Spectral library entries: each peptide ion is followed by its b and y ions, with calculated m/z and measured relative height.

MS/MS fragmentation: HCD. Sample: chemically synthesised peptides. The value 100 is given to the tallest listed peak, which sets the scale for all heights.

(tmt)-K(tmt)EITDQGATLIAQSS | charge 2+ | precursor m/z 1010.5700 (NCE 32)
106.050 <1> y1,
193.082 <1> y2,
321.140 <3> y3,
392.178 <2> y4,
587.428 <3> b1,
615.858 <12> b7^2+,
651.377 <36> b8^2+,
701.901 <100> b9^2+,
716.471 <5> b2,
758.443 <67> b10^2+,
814.985 <33> b11^2+,
829.555 <4> b3,
850.503 <16> b12^2+,
914.533 <6> b13^2+,
930.602 <2> b4,
958.049 <2> b14^2+,
1045.629 <11> b5,
1173.688 <3> b6,
1230.709 <3> b7,
1301.747 <5> b8,
1402.794 <4> b9,
1515.878 <4> b10,
1628.962 <2> b11,
1700.000 <1> b12

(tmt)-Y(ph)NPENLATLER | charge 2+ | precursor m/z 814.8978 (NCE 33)
175.119 <100> y1,
304.162 <19> y2,
417.246 <19> y3,
473.200 <53> b1,
518.293 <26> y4,
587.243 <82> b2,
589.330 <27> y5,
684.296 <5> b3,
702.414 <18> y6,
813.338 <40> b4,
816.457 <40> y7,
927.381 <34> b5,
945.500 <5> y8,
1040.465 <24> b6,
1042.553 <52> y9,
1111.502 <23> b7,
1156.596 <27> y10,
1212.550 <5> b8,
1325.634 <4> b9,
1454.677 <23> b10

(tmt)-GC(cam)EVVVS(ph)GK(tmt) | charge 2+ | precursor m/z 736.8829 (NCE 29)
287.192 <12> b1,
376.276 <24> y1,
433.297 <100> y2,
447.222 <12> b2,
576.265 <56> b3,
600.296 <11> y3,
675.333 <71> b4,
699.364 <5> y4,
774.402 <57> b5,
873.470 <30> b6

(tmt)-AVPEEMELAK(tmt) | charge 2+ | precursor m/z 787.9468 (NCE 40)
301.207 <100> b1,
376.276 <20> y1,
400.276 <43> b2,
447.313 <19> y2,
560.397 <13> y3,
588.313 <1> y8^2+,
626.371 <4> b4,
689.440 <7> y4,
755.414 <7> b5,
820.480 <5> y5,
886.454 <2> b6,
949.523 <4> y6,
1015.497 <4> b7,
1078.565 <1> y7,
1128.581 <2> b8,
1175.618 <9> y8,
1199.618 <1> b9

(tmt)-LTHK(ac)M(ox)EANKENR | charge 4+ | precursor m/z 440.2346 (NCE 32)
175.119 <25> y1,
273.653 <21> y4^2+,
289.162 <100> y2,
366.865 <7> b7^3+,
376.237 <14> b4^2+,
404.880 <5> b8^3+,
418.204 <95> y3,
444.302 <16> b2,
447.578 <12> b9^3+,
514.276 <16> b6^2+,
546.299 <39> y4,
549.794 <36> b7^2+,
581.361 <19> b3,
606.816 <59> b8^2+,
660.342 <6> y5,
751.466 <7> b4

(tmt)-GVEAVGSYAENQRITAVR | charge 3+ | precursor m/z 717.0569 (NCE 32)
175.119 <100> y1,
479.283 <50> y8^2+,
938.492 <50> b16^2+,
988.026 <50> b17^2+

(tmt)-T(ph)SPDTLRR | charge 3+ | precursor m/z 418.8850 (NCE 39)
175.119 <43> y1,
222.656 <4> y3^2+,
273.180 <100> y4^2+,
330.693 <2> y5^2+,
331.220 <7> y2,
379.219 <18> y6^2+,
411.184 <3> b1,
422.735 <9> y7^2+,
444.304 <2> y3,
498.216 <3> b2,
545.352 <3> y4,
660.379 <2> y5,
710.296 <2> b4,
757.432 <1> y6,
844.464 <1> y7

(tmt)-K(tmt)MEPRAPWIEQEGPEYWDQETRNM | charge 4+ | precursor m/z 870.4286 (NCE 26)
264.101 <7> y2,
420.202 <15> y3,
424.259 <11> b3^2+,
521.250 <22> y4,
540.232 <11> y8^2+,
566.325 <19> b10^3+,
609.011 <33> b11^3+,
621.764 <11> y9^2+,
650.293 <22> y5,
652.026 <81> b12^3+,
671.033 <81> b13^3+,
703.384 <4> b14^3+,
727.921 <4> b8^2+,
734.812 <37> y11^2+,
746.398 <100> b15^3+,
763.322 <22> y12^2+,
778.351 <30> y6,
784.463 <11> b9^2+,
800.752 <56> b16^3+,
827.844 <4> y13^2+,
847.511 <4> b3,
848.984 <26> b10^2+,
862.779 <19> b17^3+,
893.378 <52> y7,
901.121 <26> b18^3+,
913.013 <22> b11^2+,
943.807 <7> b19^3+,
977.535 <48> b12^2+,
986.821 <7> b20^3+,
1006.045 <52> b13^2+,
1079.458 <33> y8,
1110.552 <4> b23^3+,
1119.093 <26> b15^2+,
1200.625 <15> b16^2+,
1242.521 <11> y9,
1468.616 <4> y11

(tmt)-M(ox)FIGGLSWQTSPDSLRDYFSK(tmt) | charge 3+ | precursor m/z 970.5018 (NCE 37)
376.276 <44> y1,
377.206 <16> b1,
463.308 <20> y2,
524.274 <12> b2,
579.329 <8> y7^2+,
610.376 <16> y3,
622.845 <100> y8^2+,
637.358 <12> b3,
728.885 <16> y10^2+,
751.401 <8> b5,
772.401 <8> y11^2+,
773.440 <32> y4,
822.925 <8> y12^2+,
886.954 <8> y13^2+,
888.466 <20> y5,
951.517 <8> b7,
979.994 <12> y14^2+,
1023.510 <24> y15^2+,
1044.568 <4> y6,
1080.052 <8> y16^2+,
1108.563 <16> y17^2+,
1137.074 <52> y18^2+,
1193.616 <20> y19^2+,
1244.684 <16> y8,
1265.655 <4> b9,
1267.150 <20> y20^2+,
1456.763 <12> y10,
1543.795 <8> y11,
1644.843 <8> y12

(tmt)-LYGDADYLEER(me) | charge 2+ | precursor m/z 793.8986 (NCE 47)
189.135 <100> y1,
318.177 <57> y2,
343.254 <54> b1,
447.220 <3> y3,
506.318 <16> b2,
560.304 <4> y4,
563.339 <7> b3,
678.366 <45> b4,
723.367 <31> y5,
749.403 <7> b5,
838.394 <4> y6,
864.430 <80> b6,
909.431 <11> y7,
1027.493 <7> b7,
1081.480 <4> y9

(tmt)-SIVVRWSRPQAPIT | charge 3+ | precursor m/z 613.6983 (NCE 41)
120.066 <29> y1,
233.150 <12> y2,
317.202 <29> b1,
330.202 <31> y3,
392.766 <44> b5^2+,
401.239 <8> y4,
430.286 <77> b2,
485.805 <6> b6^2+,
529.355 <100> b3,
607.372 <8> b8^2+,
626.351 <8> y6,
628.423 <29> b4,
655.898 <60> b9^2+,
705.404 <8> y12^2+,
719.928 <15> b10^2+,
755.446 <4> b11^2+,
761.946 <6> y13^2+,
782.452 <6> y7,
869.484 <10> y8,
1055.563 <27> y9,
1310.733 <6> y11

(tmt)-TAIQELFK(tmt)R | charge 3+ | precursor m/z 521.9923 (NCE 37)
175.119 <60> y1,
331.218 <10> b1,
396.768 <70> y4^2+,
402.255 <50> b2,
515.339 <100> b3,
525.319 <10> y6^2+,
532.377 <10> y2,
581.861 <20> y7^2+,
617.379 <40> y8^2+,
643.398 <50> b4,
695.429 <60> b8^2+,
772.440 <80> b5,
885.524 <30> b6,
921.572 <10> y5,
1032.593 <20> b7,
1049.630 <20> y6

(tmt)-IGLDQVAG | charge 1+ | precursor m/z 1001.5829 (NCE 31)
343.254 <28> b1,
400.276 <17> b2,
513.360 <19> b3,
628.387 <100> b4,
756.445 <60> b5,
855.514 <43> b6,
926.551 <21> b7

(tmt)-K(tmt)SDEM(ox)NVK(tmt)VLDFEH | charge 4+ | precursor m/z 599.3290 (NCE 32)
156.077 <100> y1,
285.119 <8> y2,
294.218 <3> b1^2+,
337.734 <1> b2^2+,
395.247 <23> b3^2+,
432.188 <12> y3,
459.768 <5> b4^2+,
533.286 <3> b5^2+,
545.983 <13> b8^3+,
547.215 <4> y4,
558.816 <5> y7^2+,
590.308 <5> b6^2+,
616.700 <9> b10^3+,
639.842 <3> b7^2+,
655.043 <41> b11^3+,
704.066 <15> b12^3+,
747.080 <51> b13^3+,
759.367 <3> y6